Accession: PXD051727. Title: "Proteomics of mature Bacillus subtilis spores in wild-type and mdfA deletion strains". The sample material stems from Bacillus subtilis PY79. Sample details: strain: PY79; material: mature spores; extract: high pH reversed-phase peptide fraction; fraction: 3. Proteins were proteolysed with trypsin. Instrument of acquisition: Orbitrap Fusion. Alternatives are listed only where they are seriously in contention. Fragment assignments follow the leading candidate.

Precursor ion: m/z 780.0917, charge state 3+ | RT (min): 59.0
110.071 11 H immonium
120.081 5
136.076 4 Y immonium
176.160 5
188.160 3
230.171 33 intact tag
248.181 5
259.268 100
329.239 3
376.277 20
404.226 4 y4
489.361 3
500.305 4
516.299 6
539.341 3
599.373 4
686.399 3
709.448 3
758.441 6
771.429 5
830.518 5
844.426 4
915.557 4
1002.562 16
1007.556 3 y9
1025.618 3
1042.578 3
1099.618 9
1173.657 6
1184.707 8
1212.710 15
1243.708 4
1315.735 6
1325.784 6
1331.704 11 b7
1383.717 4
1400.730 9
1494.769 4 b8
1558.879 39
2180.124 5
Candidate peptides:
1) [TMT6plex]-AK[TMT6plex]EEHYDYVILDTAGR: low, 60%
2) anything else: low, 40%
Measured neutral mass: 2337.253 Da